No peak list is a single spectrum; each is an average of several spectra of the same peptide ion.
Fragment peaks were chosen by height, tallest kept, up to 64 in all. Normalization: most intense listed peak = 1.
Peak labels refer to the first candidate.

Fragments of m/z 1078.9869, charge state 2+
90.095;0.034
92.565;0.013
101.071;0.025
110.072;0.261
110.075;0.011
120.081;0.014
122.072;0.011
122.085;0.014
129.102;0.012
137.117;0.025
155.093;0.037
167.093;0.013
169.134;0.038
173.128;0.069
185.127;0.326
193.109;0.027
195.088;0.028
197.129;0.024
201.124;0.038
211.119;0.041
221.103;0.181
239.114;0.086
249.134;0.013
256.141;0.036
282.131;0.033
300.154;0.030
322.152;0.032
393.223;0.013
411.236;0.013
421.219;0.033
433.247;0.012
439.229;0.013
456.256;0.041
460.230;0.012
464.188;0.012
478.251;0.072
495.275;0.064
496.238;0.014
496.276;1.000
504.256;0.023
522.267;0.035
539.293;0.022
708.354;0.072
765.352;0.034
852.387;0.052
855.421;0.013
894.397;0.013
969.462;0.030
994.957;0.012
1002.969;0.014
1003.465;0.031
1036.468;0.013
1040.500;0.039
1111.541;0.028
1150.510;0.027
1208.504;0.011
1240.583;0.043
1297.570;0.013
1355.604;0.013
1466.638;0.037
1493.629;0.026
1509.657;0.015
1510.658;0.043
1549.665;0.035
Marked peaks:
201.124	b2 +TV
439.229	b4 +TH
421.219	b4-H2O
852.387	b7-H2O
173.128	a2
411.236	a4
101.071	Imm-Q
110.072	Imm-H
120.081	Imm-F
Peptide candidates:
* TVTHM(cam)QDEAANFPDPVDR(cam) (confidence 50%)
* something unlisted (confidence 50%)

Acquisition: The specimen is from Escherichia coli. The fragmentation method was HCD.